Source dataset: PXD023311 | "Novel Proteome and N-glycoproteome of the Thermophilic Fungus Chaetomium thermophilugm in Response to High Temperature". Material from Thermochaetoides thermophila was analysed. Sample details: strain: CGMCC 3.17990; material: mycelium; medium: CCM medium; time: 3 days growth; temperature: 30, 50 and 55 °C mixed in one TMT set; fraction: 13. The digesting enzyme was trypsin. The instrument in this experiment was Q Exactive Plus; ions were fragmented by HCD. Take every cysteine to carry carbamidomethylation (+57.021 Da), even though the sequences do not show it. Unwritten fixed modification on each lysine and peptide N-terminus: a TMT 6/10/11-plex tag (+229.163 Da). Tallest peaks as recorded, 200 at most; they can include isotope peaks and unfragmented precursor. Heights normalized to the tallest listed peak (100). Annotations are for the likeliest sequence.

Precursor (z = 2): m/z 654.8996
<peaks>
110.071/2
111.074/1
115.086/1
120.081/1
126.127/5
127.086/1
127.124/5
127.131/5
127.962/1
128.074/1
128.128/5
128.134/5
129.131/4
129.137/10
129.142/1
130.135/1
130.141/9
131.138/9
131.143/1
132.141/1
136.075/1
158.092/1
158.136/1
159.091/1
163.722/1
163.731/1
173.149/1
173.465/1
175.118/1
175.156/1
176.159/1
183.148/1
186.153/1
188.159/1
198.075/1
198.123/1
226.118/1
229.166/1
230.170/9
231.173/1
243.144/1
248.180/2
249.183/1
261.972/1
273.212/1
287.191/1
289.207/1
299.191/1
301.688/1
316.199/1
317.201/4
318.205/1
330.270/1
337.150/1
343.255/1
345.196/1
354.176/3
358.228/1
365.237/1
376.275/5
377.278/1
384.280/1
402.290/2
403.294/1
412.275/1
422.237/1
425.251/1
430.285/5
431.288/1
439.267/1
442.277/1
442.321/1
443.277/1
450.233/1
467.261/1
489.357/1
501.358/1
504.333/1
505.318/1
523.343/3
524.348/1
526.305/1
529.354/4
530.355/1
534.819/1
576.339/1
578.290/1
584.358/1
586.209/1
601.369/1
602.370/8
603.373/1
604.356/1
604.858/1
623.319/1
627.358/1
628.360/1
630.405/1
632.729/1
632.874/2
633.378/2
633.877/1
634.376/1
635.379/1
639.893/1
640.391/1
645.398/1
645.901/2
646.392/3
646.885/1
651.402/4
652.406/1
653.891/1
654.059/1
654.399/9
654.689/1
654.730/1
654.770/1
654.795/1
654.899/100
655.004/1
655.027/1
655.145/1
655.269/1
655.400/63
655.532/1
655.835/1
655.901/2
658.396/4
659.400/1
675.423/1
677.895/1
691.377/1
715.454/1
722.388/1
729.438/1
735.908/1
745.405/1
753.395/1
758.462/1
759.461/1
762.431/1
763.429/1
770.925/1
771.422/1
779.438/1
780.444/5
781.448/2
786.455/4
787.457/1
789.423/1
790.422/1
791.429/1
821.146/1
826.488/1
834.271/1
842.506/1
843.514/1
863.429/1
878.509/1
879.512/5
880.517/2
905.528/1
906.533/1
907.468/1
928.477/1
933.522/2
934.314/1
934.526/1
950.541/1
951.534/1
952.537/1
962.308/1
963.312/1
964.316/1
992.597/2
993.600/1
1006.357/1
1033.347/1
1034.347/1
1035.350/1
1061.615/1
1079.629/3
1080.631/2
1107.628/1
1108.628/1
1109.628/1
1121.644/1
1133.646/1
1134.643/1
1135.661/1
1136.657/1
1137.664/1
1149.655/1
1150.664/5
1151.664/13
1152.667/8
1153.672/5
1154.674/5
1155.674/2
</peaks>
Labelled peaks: 654.899 -> precursor²⁺; 129.137 -> reporter; 130.141 -> reporter; 131.138 -> reporter; 230.170 -> cleaved tag; 127.131 -> reporter; 879.512 -> y5; 780.444 -> y4; 126.127 -> reporter; 127.124 -> reporter; 376.275 -> y1; 128.128 -> reporter; 128.134 -> reporter; 430.285 -> b2; 658.396 -> b4; 129.131 -> reporter; 317.201 -> b1; 786.455 -> b5; 651.402 -> y3; 529.354 -> b3; 523.343 -> y2; 992.597 -> y6; 402.290 -> a2; 933.522 -> b6; 880.517 -> y5 isotope; 781.448 -> y4 isotope; 993.600 -> y6 isotope; 659.400 -> b4 isotope; 652.406 -> y3 isotope; 289.207 -> a1; 787.457 -> b5 isotope; 530.355 -> b3 isotope; 501.358 -> a3; 758.462 -> a5; 524.348 -> y2 isotope; 934.526 -> b6 isotope; 120.081 -> F immonium; 231.173 -> cleaved tag isotope; 762.431 -> y4-H2O; 377.278 -> y1 isotope; 130.135 -> reporter; 630.405 -> a4; 905.528 -> a6; 412.275 -> b2-H2O; 431.288 -> b2 isotope; 131.143 -> reporter; 763.429 -> y4-H2O isotope; 318.205 -> b1 isotope; 759.461 -> a5 isotope; 129.142 -> reporter; 403.294 -> a2 isotope; 132.141 -> reporter isotope; 906.533 -> a6 isotope
Interpretation: SIVEQFK
Confidence: 99%
PTMs: only the fixed ones | Formula: C55[13C]8H103N11[15N]2O16 | Calculated mass: 1307.7855 Da | Precursor mass error: -0.6 ppm | Matched intensity: 55% | Bond coverage: 6 of 6 | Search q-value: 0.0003 | Protein match: Putative GTP-binding protein (CTHT_0024120, G0S5A5) | Position in protein: 329-335 | Measured neutral mass: 1307.785 Da